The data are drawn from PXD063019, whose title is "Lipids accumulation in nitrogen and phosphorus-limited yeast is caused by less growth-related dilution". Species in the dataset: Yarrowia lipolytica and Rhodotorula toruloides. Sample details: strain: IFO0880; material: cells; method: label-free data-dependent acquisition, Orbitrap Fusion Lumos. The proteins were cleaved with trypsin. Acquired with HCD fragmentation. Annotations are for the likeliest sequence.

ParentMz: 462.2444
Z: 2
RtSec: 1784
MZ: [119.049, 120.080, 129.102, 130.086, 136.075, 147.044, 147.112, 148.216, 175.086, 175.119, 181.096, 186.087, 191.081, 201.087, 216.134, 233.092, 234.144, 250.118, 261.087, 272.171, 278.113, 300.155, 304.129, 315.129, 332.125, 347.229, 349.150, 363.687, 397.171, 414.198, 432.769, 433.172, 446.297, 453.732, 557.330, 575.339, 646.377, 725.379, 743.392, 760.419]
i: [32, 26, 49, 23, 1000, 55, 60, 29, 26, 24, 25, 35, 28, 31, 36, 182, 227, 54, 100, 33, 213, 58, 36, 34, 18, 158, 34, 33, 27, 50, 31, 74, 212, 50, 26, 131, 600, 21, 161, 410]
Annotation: {"imm Y": 136.075, "y6": 646.377, "y7": 760.419, "y2": 234.144, "b2": 278.113, "y4": 446.297, "y7-17": 743.392, "y3": 347.229, "y5": 575.339, "b2-17": 261.087, "y1": 147.112, "internal-AEV": 300.155, "a2": 250.118, "p-17^2": 453.732, "internal-NAEV": 414.198, "y1-18": 129.102, "y2-18": 216.134, "internal-NA": 186.087, "b3": 349.150, "internal-NAE": 315.129, "internal-AE": 201.087, "y5-18": 557.330, "y1-17": 130.086, "b3-17": 332.125}
Call: YNAEVLSK
Match confidence: secure
PTMs: none; Molecular formula: C41H66N10O14; Monoisotopic mass: 922.4760 Da; Error: -1.9 ppm; Share of listed intensity explained: 85%; Bonds covered: 7 of 7; Precursor neutral mass: 922.474 Da; Order not fixed by the main ion series: none